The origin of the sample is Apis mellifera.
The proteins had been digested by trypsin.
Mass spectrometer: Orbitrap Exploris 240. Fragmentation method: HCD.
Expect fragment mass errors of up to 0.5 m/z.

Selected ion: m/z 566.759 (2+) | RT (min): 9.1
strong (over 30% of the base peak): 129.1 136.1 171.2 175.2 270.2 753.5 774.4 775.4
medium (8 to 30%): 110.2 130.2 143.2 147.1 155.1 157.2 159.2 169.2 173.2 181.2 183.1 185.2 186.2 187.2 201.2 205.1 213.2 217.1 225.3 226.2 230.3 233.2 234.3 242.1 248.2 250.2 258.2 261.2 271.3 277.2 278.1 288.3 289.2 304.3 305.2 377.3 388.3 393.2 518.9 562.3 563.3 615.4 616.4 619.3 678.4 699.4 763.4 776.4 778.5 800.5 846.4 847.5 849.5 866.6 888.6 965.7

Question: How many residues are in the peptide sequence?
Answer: Length: 10 residues.

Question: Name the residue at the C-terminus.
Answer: Arginine (R)

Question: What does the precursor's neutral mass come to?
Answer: Neutral mass: 1131.503 Da; formula: (m/z − 1.00728) × 2.

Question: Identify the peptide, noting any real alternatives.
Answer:
1) SSLAPDEEER: near certain

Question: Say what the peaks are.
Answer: 304.3 = y2; 562.3 = y4; 774.4 = y6; 288.3 = b3; 270.2 = b3-H2O; 147.1 = a2; 157.2 = b2-H2O or y1-H2O; 175.2 = y1 or b2

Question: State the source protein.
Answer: Hypoxia up-regulated protein 1 (LOC551763, A0A7M7GWL6), residues 555 to 564.